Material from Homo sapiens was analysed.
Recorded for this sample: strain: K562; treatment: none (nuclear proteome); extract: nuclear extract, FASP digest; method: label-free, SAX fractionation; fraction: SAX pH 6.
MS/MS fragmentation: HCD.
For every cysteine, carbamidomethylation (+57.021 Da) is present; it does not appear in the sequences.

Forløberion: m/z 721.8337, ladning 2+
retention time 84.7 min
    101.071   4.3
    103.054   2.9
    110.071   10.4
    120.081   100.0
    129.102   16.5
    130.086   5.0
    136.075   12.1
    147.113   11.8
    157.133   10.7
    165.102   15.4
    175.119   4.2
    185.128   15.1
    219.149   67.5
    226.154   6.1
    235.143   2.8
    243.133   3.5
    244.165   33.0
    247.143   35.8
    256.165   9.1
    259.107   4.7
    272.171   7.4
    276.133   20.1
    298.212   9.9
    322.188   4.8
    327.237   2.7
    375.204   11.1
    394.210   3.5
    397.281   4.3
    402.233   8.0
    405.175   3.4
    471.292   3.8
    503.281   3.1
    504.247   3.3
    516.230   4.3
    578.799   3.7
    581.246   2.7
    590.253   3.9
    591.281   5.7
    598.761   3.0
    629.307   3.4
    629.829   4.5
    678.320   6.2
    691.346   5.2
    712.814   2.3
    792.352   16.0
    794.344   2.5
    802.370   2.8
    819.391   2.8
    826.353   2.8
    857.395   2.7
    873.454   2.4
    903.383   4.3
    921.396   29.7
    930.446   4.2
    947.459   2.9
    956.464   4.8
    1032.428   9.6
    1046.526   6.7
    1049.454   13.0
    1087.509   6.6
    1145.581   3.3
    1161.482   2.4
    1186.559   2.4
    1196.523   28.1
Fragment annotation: 101.071 = immonium Q, 120.081 = immonium F, 129.102 = y1-H2O, 130.086 = y1-NH3, 147.113 = y1, 219.149 = a2, 226.154 = y2-H2O, 244.165 = y2, 247.143 = b2, 276.133 = FQ internal, 375.204 = y3, 394.210 = b3, 405.175 = FQE internal, 504.247 = y4, 516.230 = y9-H2O^2, 590.253 = y10-NH3^2, 591.281 = y5, 598.761 = y10^2, 792.352 = y7, 903.383 = y8-H2O, 921.396 = y8, 1032.428 = y9-NH3, 1049.454 = y9, 1196.523 = y10
Leading candidate: FVFQENSSEMPK
Confidence in the match: very high
Runners-up: none in contention
Mods: none
Theoretical neutral mass: 1441.6548 Da
Bond coverage: 9 of 11
Taxon: Homo sapiens
Likely interfering peptide: ALAVMVDHLESEK/2 at m/z 721.37, with 185.128 = b2, 256.165 = b3, 857.395 = y7, 956.464 = y8, 1087.509 = y9